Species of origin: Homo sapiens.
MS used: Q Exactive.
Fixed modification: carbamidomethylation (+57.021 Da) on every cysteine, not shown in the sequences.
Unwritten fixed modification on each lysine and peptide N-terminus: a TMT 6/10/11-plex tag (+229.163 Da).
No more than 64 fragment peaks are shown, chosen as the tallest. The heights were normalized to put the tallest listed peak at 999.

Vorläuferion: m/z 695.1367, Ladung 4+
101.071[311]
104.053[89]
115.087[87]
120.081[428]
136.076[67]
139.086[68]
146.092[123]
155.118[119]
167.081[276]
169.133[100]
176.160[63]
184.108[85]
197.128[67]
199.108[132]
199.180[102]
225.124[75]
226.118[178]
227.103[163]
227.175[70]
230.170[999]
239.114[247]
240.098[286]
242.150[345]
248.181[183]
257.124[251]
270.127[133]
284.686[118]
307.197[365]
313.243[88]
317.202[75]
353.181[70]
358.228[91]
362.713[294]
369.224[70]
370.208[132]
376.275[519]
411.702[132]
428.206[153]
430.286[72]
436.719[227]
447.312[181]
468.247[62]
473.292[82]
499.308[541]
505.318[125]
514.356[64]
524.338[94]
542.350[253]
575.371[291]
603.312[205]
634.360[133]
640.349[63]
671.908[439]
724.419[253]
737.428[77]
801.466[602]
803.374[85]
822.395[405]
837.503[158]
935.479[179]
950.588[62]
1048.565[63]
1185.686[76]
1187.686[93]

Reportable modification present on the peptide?
Yes. Modification entry: phosphorylation on S3.

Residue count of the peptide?
It has 19 residues.

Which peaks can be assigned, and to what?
{"y1": 376.275, "y2": 447.312, "y4": 575.371, "y6": 801.466, "y9 2+": 671.908, "y10 2+": 737.428, "b1": 317.202, "b2": 430.286, "b5": 822.395, "b6": 935.479, "b7": 1048.565, "b3-H3PO4": 499.308, "b5-H3PO4": 724.419, "b6-H3PO4": 837.503, "b7-H3PO4": 950.588, "int LQQ": 370.208, "int PSK-H2O": 524.338, "int PSK": 542.350, "immonium Q": 101.071, "immonium M": 104.053, "intact tag": 230.170}

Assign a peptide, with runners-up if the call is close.
  SLS[+79.9663]PQLLQQMPSKPEGAAK (prob. 99%)